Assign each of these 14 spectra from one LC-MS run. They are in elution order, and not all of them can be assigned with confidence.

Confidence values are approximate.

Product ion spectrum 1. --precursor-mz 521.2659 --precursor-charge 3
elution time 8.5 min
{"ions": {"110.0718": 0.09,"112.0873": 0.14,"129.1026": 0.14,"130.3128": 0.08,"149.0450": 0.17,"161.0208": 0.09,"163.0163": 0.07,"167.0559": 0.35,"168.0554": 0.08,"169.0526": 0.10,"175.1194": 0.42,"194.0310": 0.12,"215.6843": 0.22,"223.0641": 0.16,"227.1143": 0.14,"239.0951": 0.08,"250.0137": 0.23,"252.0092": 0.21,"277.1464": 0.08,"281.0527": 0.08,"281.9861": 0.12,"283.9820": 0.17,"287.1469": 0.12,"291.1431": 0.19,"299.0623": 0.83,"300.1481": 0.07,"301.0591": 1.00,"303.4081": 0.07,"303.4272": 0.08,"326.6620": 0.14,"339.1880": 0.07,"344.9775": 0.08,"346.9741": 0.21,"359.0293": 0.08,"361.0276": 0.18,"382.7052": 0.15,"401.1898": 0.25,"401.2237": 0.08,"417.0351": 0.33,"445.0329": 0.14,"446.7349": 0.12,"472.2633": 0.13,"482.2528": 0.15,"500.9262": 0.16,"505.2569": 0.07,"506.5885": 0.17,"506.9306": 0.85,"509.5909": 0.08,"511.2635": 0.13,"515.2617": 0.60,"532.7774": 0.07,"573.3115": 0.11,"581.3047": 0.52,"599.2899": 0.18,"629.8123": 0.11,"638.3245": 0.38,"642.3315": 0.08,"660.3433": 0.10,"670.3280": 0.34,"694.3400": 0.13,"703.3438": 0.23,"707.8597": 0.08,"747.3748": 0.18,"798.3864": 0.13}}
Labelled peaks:
* 112.0873 = Imm-R-NH3
* 175.1194 = y1
* 287.1469 = b2
* 291.1431 = b5-H2O++
* 300.1481 = b5++
* 326.6620 = b6-H2O++
* 339.1880 = y6++
* 382.7052 = y7++
* 401.1898 = b3
* 401.2237 = y3-NH3
* 446.7349 = y8++
* 472.2633 = y4-NH3
* 482.2528 = y9++
* 515.2617 = p-H2O+++
* 532.7774 = y10++
* 573.3115 = y5-NH3
* 581.3047 = y11++
* 599.2899 = b5
* 629.8123 = y12-NH3++
* 638.3245 = y12++
* 642.3315 = a6
* 660.3433 = y6-NH3
* 670.3280 = b6
* 694.3400 = b13++
* 707.8597 = y13-NH3++
* 747.3748 = y7-NH3
* 798.3864 = b7
Best match: [Carbamyl]-SRNPTAQSSTASRR (85%)

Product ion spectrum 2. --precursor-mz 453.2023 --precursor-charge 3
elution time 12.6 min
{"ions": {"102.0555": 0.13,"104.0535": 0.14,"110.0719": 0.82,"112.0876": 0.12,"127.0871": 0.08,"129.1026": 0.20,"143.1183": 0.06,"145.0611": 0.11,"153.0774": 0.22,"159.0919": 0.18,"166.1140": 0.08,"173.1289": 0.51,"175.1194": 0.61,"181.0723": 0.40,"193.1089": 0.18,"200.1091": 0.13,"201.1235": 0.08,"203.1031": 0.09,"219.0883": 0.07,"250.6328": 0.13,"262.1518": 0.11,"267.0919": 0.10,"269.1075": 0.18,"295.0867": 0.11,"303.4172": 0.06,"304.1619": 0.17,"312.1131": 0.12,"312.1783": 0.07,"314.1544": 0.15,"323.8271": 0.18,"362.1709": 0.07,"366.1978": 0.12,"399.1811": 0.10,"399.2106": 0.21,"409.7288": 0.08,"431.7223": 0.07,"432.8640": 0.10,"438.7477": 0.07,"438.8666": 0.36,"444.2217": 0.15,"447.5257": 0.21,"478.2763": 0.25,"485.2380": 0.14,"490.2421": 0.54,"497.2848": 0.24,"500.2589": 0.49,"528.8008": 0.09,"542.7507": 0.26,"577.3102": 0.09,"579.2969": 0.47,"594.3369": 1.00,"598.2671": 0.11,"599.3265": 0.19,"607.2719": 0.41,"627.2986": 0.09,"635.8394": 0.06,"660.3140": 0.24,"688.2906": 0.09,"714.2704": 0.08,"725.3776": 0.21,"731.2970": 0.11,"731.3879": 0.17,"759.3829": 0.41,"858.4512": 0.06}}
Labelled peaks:
* 102.0555 = Imm-E
* 110.0719 = Imm-H
* 112.0876 = Imm-R-NH3
* 145.0611 = b1
* 159.0919 = Imm-W
* 175.1194 = y1
* 304.1619 = y2
* 314.1544 = y4++
* 323.8271 = y7+++
* 362.1709 = y8+++
* 447.5257 = p-NH3+++
* 485.2380 = y7++
* 490.2421 = y3
* 542.7507 = y8++
* 598.2671 = y9-H2O++
* 607.2719 = y9++
* 627.2986 = y4
* 714.2704 = b6-NH3
* 731.2970 = b6
Best match: [Carbamyl]-TEDRGEHWER (80%)

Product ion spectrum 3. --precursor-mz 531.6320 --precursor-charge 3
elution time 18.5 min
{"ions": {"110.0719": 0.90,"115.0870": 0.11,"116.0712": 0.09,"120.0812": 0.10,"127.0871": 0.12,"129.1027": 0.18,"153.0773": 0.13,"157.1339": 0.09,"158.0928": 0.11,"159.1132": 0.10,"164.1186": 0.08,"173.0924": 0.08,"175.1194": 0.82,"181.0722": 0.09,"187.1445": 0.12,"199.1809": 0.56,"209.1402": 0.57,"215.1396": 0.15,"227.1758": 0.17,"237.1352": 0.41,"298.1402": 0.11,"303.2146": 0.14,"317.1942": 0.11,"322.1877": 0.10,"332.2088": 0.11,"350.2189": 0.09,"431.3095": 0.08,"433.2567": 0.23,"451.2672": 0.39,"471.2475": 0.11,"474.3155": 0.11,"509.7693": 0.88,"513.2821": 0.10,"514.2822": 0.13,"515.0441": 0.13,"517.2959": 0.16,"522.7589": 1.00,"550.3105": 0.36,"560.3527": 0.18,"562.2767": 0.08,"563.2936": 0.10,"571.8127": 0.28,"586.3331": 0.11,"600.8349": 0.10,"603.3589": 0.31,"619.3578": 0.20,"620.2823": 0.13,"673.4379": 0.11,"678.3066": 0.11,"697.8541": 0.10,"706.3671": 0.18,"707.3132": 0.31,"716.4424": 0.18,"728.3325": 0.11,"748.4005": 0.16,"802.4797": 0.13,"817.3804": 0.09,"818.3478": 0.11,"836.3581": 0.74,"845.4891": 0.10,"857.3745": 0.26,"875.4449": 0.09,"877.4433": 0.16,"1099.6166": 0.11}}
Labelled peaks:
* 110.0719 = Imm-H
* 158.0928 = y1-NH3
* 175.1194 = y1
* 187.1445 = int LT-CO
* 209.1402 = a2
* 215.1396 = int LT
* 237.1352 = b2
* 298.1402 = int PAE
* 303.2146 = y2
* 332.2088 = b3-H2O
* 350.2189 = b3
* 433.2567 = b4-H2O
* 451.2672 = b4
* 474.3155 = y3
* 514.2822 = y8-H2O++
* 571.8127 = y9++
* 586.3331 = y4-NH3
* 603.3589 = y4
* 619.3578 = b6
* 716.4424 = y5
* 748.4005 = b7
* 845.4891 = y6
* 877.4433 = b8
Best match: HVLTPAEEIEK[Carbamyl]KR (85%)

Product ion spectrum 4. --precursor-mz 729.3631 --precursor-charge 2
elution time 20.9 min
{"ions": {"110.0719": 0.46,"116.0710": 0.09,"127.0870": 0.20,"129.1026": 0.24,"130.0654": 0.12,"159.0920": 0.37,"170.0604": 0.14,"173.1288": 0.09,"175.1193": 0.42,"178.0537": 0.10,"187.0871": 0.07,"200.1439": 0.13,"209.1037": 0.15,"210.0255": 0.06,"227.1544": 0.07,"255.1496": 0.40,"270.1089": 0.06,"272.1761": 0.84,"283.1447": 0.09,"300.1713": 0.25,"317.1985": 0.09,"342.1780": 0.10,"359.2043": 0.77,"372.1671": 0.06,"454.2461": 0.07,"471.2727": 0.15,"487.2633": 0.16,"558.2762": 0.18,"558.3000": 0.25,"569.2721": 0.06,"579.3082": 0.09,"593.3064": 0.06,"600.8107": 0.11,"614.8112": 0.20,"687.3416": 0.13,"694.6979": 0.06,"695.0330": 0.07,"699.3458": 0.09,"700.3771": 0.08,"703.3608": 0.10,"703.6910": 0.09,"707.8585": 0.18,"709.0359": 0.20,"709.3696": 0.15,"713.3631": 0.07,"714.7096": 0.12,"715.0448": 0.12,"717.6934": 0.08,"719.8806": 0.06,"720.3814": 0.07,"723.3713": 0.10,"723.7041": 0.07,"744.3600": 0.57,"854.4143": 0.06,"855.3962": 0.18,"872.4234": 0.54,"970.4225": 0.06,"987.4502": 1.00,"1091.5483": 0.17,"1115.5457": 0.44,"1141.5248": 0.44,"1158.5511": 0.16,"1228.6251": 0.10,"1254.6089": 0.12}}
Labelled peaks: no assignments
Best match: no confident match

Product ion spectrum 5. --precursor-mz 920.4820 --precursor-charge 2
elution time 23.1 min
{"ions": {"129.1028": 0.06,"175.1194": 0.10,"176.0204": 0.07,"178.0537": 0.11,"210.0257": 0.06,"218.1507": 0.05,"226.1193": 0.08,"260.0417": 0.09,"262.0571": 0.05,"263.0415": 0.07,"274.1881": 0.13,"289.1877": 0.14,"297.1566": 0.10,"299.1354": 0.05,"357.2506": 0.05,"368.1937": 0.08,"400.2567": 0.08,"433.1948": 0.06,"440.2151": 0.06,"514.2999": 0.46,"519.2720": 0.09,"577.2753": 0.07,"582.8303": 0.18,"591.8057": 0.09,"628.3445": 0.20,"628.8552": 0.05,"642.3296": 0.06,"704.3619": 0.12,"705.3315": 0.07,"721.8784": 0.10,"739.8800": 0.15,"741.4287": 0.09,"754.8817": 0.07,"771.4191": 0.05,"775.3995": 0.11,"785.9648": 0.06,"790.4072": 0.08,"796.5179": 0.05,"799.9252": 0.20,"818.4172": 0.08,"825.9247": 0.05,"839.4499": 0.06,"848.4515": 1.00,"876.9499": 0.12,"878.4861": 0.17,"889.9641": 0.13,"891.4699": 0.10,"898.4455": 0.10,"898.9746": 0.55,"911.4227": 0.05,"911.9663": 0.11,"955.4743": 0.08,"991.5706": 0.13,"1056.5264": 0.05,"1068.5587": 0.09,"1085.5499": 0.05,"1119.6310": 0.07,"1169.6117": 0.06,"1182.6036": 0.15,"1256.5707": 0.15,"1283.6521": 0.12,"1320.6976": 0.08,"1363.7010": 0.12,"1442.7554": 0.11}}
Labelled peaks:
* 129.1028 = y1-H2O
* 218.1507 = y2
* 226.1193 = int PQ
* 289.1877 = y3
* 297.1566 = int PQA
* 299.1354 = b3
* 368.1937 = int PQAA
* 440.2151 = int PGVGE
* 514.2999 = y5
* 577.2753 = int PGVGEH
* 628.3445 = y6
* 721.8784 = y13++
* 741.4287 = y7
* 771.4191 = y14++
* 799.9252 = y15++
* 839.4499 = y16-H2O++
* 848.4515 = y16++
* 878.4861 = y8
* 911.9663 = p-NH3++
* 991.5706 = y9
* 1119.6310 = y10
* 1442.7554 = y13
Best match: [Carbamyl]-TPGVGEHQLHINPQAAK (90%)

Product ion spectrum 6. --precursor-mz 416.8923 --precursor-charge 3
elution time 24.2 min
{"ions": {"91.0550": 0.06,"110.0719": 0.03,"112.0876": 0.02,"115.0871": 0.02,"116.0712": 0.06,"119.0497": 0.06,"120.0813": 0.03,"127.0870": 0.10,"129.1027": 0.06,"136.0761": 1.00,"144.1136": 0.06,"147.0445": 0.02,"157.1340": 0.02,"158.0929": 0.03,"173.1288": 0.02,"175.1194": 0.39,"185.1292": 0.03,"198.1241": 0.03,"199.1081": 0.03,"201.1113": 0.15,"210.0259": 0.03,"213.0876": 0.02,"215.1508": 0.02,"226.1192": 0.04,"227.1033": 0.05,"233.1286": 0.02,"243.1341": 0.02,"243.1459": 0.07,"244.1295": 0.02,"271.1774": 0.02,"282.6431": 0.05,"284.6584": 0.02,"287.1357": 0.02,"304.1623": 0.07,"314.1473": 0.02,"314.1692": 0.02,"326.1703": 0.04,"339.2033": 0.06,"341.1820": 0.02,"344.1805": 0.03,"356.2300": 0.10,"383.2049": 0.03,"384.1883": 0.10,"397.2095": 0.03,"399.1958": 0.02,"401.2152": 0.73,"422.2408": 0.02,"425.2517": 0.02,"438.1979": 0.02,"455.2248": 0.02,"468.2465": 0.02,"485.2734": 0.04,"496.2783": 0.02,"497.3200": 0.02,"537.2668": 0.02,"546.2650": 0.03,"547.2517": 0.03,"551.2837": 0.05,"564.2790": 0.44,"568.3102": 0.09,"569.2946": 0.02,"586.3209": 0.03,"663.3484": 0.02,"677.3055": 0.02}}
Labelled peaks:
* 112.0876 = Imm-R-NH3
* 136.0761 = Imm-Y
* 144.1136 = a1
* 157.1340 = int AI-CO
* 158.0929 = y1-NH3
* 175.1194 = y1
* 185.1292 = int AI
* 199.1081 = int PE-CO
* 201.1113 = y3++
* 215.1508 = a2
* 226.1192 = b2-NH3
* 227.1033 = int PE
* 243.1341 = int IE
* 243.1459 = b2
* 282.6431 = y4++
* 284.6584 = b5-H2O++
* 287.1357 = y2-NH3
* 304.1623 = y2
* 314.1692 = int AIE
* 326.1703 = int IET-H2O
* 339.2033 = b3-NH3
* 344.1805 = int IET
* 356.2300 = b3
* 383.2049 = y3-H2O
* 384.1883 = y3-NH3
* 401.2152 = y3
* 468.2465 = b4-NH3
* 485.2734 = b4
* 546.2650 = y4-H2O
* 547.2517 = y4-NH3
* 564.2790 = y4
* 568.3102 = b5-H2O
* 569.2946 = b5-NH3
* 586.3209 = b5
* 663.3484 = y5
Best match: [Carbamyl]-KAIETVYPER (75%); alternatively K[Carbamyl]AIETVYPER (10%)
Positional isomers that this scan does not fully resolve.

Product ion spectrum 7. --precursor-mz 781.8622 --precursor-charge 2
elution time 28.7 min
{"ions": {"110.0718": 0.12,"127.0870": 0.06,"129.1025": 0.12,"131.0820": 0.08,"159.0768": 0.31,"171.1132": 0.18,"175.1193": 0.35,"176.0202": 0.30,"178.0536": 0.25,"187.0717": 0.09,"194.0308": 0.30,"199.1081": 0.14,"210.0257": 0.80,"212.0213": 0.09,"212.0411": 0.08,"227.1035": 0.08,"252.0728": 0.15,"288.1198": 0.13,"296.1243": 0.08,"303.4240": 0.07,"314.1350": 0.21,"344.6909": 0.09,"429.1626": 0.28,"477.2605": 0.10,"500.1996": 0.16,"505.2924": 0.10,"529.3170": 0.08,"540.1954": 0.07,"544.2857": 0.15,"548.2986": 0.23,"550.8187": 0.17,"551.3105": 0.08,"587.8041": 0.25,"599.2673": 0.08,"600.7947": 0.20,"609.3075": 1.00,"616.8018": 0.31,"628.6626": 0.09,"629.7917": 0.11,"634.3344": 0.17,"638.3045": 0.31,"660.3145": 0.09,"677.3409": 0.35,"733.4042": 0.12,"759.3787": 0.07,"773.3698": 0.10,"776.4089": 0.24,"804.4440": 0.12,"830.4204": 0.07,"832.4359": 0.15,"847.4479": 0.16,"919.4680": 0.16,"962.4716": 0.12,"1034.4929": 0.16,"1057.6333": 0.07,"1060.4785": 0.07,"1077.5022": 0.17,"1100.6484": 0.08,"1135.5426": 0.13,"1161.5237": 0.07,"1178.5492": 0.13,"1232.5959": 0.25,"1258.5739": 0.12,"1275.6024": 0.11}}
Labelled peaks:
* 131.0820 = a2
* 159.0768 = b2
* 175.1193 = y1
* 288.1198 = b3
* 296.1243 = int PTD-H2O
* 314.1350 = int PTD
* 429.1626 = int PTDD
* 477.2605 = y3
* 500.1996 = int PTDDA
* 548.2986 = y4
* 599.2673 = int PTDDAV
* 629.7917 = y11-NH3++
* 638.3045 = y11++
* 660.3145 = y5-NH3
* 677.3409 = y5
* 759.3787 = y6-NH3
* 776.4089 = y6
* 830.4204 = y7-NH3
* 847.4479 = y7
* 962.4716 = y8
* 1060.4785 = y9-NH3
* 1077.5022 = y9
* 1161.5237 = y10-NH3
* 1178.5492 = y10
* 1258.5739 = y11-NH3
* 1275.6024 = y11
Best match: TGEPTDDAVEAMK[Carbamyl]R (85%)

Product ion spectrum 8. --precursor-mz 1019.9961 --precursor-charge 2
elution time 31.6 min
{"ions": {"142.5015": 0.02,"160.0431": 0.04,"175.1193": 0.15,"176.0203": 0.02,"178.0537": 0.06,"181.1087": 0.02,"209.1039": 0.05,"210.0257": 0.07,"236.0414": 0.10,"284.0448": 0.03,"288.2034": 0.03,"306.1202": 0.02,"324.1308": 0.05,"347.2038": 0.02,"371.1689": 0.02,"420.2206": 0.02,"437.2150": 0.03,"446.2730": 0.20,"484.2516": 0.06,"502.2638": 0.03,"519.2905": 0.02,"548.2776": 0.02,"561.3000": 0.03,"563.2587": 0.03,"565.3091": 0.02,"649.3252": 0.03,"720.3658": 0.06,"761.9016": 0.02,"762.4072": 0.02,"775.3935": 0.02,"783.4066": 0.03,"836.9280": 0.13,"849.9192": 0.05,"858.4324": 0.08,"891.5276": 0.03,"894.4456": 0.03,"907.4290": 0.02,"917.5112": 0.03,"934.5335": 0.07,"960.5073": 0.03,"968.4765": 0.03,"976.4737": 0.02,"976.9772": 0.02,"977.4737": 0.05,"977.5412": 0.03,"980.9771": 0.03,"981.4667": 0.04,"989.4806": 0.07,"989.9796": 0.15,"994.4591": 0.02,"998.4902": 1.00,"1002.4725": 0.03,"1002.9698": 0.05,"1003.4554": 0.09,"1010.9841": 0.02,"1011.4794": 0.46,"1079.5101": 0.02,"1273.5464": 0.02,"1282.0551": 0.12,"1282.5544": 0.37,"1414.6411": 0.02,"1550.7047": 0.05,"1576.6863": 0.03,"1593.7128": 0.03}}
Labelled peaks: no assignments
Best match: none found

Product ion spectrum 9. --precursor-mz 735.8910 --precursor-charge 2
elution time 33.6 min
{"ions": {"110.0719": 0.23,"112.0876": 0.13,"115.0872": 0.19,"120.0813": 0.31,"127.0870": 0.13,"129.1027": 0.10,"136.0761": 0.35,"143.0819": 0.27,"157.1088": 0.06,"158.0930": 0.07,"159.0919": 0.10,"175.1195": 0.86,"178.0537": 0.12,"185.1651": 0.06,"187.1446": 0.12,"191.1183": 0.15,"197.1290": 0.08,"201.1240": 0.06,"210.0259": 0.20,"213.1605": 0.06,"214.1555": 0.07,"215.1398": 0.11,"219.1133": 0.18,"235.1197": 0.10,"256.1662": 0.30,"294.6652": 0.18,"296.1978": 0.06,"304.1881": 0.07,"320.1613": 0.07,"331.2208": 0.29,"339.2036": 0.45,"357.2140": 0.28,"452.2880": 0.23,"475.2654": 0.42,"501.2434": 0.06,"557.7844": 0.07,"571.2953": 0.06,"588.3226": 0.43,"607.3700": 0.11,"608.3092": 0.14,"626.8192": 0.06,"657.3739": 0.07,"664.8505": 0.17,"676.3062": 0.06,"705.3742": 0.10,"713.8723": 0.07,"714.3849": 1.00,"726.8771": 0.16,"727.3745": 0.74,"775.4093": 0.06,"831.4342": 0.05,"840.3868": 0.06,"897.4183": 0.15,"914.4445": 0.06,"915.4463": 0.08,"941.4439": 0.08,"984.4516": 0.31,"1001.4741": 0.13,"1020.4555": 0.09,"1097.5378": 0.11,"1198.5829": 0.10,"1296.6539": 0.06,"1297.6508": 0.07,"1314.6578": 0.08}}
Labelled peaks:
* 112.0876 = Imm-R-NH3
* 115.0872 = a1
* 143.0819 = b1
* 157.1088 = y1-H2O
* 158.0930 = y1-NH3
* 175.1195 = y1
* 187.1446 = int LT-CO
* 197.1290 = int LT-H2O
* 201.1240 = int IS
* 215.1398 = int LT
* 256.1662 = b2
* 331.2208 = y2
* 339.2036 = b3-H2O
* 357.2140 = b3
* 452.2880 = b4-H2O
* 501.2434 = y9++
* 557.7844 = y10++
* 571.2953 = y4-NH3
* 588.3226 = y4
* 608.3092 = y11++
* 664.8505 = y12++
* 726.8771 = p-H2O++
* 727.3745 = p-NH3++
* 897.4183 = y8-NH3
* 914.4445 = y8
* 984.4516 = y9-NH3
* 1001.4741 = y9
* 1097.5378 = y10-NH3
* 1198.5829 = y11-NH3
* 1296.6539 = b12
* 1297.6508 = b12 M+1
Best match: [Carbamyl]-VLTISGGPDQERR (90%)

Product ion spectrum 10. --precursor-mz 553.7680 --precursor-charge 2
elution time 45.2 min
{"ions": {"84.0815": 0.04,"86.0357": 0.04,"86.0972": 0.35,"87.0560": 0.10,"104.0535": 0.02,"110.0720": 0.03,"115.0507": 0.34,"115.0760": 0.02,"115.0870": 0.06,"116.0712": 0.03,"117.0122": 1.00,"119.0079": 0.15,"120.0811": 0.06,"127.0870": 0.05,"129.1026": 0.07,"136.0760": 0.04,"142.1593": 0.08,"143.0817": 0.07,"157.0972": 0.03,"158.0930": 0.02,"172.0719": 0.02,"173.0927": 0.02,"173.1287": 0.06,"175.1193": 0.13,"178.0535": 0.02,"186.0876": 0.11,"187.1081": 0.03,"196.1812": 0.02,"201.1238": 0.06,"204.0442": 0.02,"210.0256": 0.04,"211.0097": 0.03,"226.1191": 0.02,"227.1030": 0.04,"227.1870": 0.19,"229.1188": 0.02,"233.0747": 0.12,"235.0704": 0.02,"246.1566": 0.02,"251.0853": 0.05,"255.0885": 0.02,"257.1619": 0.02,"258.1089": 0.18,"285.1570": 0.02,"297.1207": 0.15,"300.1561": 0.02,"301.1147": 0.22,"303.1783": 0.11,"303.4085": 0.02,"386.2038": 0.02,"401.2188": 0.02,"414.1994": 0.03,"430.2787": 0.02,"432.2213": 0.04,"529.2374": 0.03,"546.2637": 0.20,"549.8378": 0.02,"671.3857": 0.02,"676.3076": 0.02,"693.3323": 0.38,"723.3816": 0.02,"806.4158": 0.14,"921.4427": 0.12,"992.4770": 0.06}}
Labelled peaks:
* 86.0972 = Imm-L/I
* 87.0560 = a1
* 115.0507 = b1
* 120.0811 = Imm-F
* 158.0930 = a2
* 175.1193 = y1
* 186.0876 = b2
* 201.1238 = int DL-CO
* 229.1188 = int DL
* 246.1566 = y2
* 258.1089 = int EGA
* 300.1561 = int ADL
* 301.1147 = b3
* 303.1783 = y3
* 386.2038 = a4
* 414.1994 = b4
* 432.2213 = y4
* 529.2374 = y5-NH3
* 546.2637 = y5
* 676.3076 = y6-NH3
* 693.3323 = y6
* 806.4158 = y7
* 921.4427 = y8
* 992.4770 = y9
Best match: [Carbamyl]-AADLFNEGAR (90%)

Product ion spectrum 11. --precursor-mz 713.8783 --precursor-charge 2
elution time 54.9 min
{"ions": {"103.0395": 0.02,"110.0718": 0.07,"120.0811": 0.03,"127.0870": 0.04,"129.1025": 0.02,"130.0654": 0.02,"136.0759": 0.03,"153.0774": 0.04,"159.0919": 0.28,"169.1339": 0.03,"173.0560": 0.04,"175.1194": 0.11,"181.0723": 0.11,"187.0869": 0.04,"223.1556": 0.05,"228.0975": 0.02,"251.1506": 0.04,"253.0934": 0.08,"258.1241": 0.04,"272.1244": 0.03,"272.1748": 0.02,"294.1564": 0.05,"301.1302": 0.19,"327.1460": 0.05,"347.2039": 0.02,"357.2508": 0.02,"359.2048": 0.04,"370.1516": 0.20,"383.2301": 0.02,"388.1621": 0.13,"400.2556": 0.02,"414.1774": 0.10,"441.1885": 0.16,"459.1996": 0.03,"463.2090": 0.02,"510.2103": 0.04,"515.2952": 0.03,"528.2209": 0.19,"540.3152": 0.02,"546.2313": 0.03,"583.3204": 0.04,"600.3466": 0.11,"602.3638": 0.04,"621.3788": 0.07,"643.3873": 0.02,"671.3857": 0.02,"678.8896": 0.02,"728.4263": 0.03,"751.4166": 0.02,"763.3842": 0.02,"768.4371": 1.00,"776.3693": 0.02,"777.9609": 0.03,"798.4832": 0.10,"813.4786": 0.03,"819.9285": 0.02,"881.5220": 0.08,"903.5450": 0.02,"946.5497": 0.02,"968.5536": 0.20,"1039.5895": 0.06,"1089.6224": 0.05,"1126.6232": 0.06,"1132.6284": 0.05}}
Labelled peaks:
* 159.0919 = Imm-W
* 175.1194 = y1
* 301.1302 = b2
* 370.1516 = b3-H2O
* 388.1621 = b3
* 441.1885 = b4-H2O
* 459.1996 = b4
* 528.2209 = b5-H2O
* 546.2313 = b5
* 583.3204 = y6-NH3
* 600.3466 = y6
* 671.3857 = y7
* 751.4166 = y8-NH3
* 768.4371 = y8
* 881.5220 = y9
* 968.5536 = y10
* 1039.5895 = y11
* 1126.6232 = y12
Best match: [Carbamyl]-AWSASLPAPGTGLR (85%)

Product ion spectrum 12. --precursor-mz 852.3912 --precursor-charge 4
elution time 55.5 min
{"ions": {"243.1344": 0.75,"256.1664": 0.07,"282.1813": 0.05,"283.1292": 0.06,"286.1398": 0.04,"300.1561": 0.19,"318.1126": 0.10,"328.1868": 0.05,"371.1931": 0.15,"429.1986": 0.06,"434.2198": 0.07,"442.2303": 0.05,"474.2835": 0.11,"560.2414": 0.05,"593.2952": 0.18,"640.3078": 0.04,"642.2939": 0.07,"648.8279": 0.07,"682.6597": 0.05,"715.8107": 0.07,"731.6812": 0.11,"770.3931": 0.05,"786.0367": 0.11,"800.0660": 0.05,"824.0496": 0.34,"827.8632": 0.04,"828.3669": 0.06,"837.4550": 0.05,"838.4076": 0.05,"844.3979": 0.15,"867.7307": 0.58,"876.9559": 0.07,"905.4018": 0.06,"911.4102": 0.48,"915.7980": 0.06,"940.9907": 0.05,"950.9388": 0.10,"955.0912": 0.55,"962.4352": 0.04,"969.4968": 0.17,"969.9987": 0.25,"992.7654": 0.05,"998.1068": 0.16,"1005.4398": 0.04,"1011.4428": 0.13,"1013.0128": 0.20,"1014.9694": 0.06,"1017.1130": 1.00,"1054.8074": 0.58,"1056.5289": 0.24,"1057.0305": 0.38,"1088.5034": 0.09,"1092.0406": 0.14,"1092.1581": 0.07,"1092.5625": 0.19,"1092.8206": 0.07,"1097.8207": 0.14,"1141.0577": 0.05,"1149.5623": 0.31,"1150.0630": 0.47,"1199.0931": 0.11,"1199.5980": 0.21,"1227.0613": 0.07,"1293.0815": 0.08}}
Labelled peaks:
* 243.1344 = b2
* 300.1561 = int EIG
* 318.1126 = int GEM
* 429.1986 = int EIGE
* 434.2198 = y3
* 593.2952 = y10++
* 682.6597 = y18+++
* 731.6812 = y19+++
* 786.0367 = y20+++
* 824.0496 = y21+++
* 844.3979 = y7
* 867.7307 = y22+++
* 911.4102 = y23+++
* 950.9388 = y17-NH3++
* 955.0912 = y24+++
* 998.1068 = y25+++
* 1014.9694 = y18-NH3++
* 1017.1130 = y26+++
* 1054.8074 = y27+++
* 1088.5034 = y19-NH3++
* 1097.8207 = y28+++
* 1227.0613 = y21-NH3++
Best match: IEIGEMMMNYFQGGERFGEGQRPSPEQMR via the M+2 peak (95%)

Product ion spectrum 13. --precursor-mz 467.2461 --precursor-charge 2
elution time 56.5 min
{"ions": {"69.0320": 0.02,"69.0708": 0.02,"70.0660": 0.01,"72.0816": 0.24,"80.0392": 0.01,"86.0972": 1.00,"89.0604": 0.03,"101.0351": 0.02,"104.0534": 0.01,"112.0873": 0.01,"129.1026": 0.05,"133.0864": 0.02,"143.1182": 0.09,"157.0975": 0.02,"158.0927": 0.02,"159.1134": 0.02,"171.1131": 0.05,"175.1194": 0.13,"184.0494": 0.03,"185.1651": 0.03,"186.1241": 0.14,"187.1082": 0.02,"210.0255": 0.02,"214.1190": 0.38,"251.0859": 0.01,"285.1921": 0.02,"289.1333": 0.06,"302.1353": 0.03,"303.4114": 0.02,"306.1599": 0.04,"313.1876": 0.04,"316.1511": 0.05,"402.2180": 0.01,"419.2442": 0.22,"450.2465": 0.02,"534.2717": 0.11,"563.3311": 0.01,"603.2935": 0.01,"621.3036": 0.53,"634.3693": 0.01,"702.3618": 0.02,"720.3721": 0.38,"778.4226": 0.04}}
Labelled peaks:
* 72.0816 = Imm-V
* 86.0972 = Imm-L/I
* 101.0351 = b1
* 104.0534 = Imm-M
* 112.0873 = Imm-R-NH3
* 158.0927 = y1-NH3
* 159.1134 = int VS-CO
* 175.1194 = y1
* 186.1241 = a2
* 187.1082 = int VS
* 214.1190 = b2
* 285.1921 = a3
* 289.1333 = y2-NH3
* 302.1353 = int VSD
* 306.1599 = y2
* 313.1876 = b3
* 316.1511 = int SDL
* 402.2180 = y3-NH3
* 419.2442 = y3
* 534.2717 = y4
* 603.2935 = y5-H2O
* 621.3036 = y5
* 702.3618 = y6-H2O
* 720.3721 = y6
Best match: [Carbamyl]-GIVSDLMR (85%)

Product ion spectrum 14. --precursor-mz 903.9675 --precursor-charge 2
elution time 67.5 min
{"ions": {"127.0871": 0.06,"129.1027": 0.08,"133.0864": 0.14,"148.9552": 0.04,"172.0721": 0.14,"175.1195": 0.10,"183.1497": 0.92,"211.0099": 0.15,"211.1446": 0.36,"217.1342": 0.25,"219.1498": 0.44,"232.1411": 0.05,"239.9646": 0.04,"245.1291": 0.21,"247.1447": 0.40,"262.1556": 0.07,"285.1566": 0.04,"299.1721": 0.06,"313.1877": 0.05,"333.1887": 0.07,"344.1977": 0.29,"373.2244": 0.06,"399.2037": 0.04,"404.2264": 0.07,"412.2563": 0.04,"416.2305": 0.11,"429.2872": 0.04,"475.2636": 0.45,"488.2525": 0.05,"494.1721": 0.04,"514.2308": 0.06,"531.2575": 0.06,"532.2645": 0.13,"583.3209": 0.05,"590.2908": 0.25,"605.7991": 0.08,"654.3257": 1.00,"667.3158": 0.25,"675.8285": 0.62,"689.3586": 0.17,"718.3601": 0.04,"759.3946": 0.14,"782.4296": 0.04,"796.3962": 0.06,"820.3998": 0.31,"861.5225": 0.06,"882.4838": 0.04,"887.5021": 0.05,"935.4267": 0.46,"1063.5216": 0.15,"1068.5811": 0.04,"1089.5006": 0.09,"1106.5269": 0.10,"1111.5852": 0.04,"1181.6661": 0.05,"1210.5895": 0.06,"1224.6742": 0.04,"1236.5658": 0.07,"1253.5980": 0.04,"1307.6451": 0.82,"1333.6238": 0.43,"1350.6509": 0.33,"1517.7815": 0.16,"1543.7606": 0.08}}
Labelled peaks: no assignments
Best match: unassigned

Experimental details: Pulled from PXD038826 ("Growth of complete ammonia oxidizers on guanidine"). The material is from Candidatus Nitrospira inopinata. Proteomics of the comammox bacterium Nitrospira inopinata grown on guanidine or ammonium as sole substrate. The design compares protein expression between the two substrate treatments, with replicate cultures. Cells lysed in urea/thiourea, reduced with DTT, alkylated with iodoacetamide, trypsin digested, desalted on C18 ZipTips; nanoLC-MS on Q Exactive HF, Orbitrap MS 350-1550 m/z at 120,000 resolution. The protein sample was treated with trypsin for digestion. Data were collected with HCD fragmentation on Q Exactive HF.